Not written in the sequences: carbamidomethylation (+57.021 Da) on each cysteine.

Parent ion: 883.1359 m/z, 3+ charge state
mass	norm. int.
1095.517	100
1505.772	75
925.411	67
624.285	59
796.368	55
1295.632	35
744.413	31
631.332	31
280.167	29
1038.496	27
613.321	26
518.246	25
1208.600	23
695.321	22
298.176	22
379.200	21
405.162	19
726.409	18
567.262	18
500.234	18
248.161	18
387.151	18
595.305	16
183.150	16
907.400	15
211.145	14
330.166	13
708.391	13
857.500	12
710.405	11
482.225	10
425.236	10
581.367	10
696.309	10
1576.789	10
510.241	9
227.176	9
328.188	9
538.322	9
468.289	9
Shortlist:
1. STSEILLLDVAPLSLGIETAGGMMTK (confidence 0.99)
Modified residues: none; Share of listed intensity explained: 90%; Protein match: Heat shock protein 70 (SMACR_08900, A0A8S8ZGZ7); Precursor neutral mass: 2646.386 Da
Peak labels: 183.150 -> int(PL-CO); 211.145 -> int(PL); 227.176 -> int(IL); 248.161 -> y2+; 280.167 -> int(PLS-H2O); 298.176 -> int(PLS); 328.188 -> int(LDV); 330.166 -> int(SEI); 379.200 -> y3+; 387.151 -> b4-H2O+; 405.162 -> b4+; 500.234 -> b5-H2O+; 510.241 -> y4+; 518.246 -> b5+; 567.262 -> y5+; 581.367 -> int(PLSLGI); 613.321 -> b6-H2O+; 624.285 -> y6+; 631.332 -> b6+; 695.321 -> y7+; 726.409 -> b7-H2O+; 744.413 -> b7+; 796.368 -> y8+; 857.500 -> b8+; 907.400 -> y9-H2O+; 925.411 -> y9+; 1038.496 -> y10+; 1095.517 -> y11+; 1208.600 -> y12+; 1295.632 -> y13+; 1505.772 -> y15+

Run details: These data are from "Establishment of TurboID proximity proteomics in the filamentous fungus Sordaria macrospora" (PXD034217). The biological material was derived from Sordaria macrospora. Peptides were produced with trypsin as the protease. Source instrument: Q Exactive HF. Processing: isotope clusters collapsed and converted to charge 1; other peaks left as measured.